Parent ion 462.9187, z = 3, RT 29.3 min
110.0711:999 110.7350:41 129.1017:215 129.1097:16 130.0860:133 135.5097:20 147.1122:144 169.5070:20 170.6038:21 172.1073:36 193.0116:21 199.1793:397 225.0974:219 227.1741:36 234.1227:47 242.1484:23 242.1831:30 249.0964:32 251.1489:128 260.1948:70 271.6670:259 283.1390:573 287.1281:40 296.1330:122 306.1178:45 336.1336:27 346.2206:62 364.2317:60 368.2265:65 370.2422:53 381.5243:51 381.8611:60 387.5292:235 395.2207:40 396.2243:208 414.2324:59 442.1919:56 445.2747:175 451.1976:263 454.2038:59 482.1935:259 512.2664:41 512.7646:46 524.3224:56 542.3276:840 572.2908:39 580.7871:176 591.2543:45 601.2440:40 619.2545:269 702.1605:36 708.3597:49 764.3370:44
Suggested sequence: LLHSEQHPGQLK
Reliability: very high, 99%
Modified residues: none
Precursor mass error: -5.2 ppm
Matched intensity: 76%
Protein's organism: Homo sapiens
Neutral mass: 1385.734 Da
Residues whose order the peaks leave open: S4-Q6, G9-Q10
Annotated peaks: {"y1": 147.1122, "y2": 260.1948, "y4": 445.2747, "y5": 542.3276, "y5^2": 271.6670, "y9^2": 512.2664, "y10^2": 580.7871, "y10^3": 387.5292, "b2": 227.1741, "b3": 364.2317, "b6": 708.3597, "y1-H2O": 129.1017, "y1-NH3": 130.0860, "y2-H2O": 242.1831, "y3-H2O": 370.2422, "b3-H2O": 346.2206, "a2": 199.1793, "int. HS": 225.0974, "int. QL": 242.1484, "int. LH": 251.1489, "int. PGQ": 283.1390, "int. PGQL": 396.2243, "int. HSEQ": 482.1935, "imm(H)": 110.0711, "y9^2 isotope": 512.7646}

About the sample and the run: Derived from Homo sapiens. Fragmented using HCD.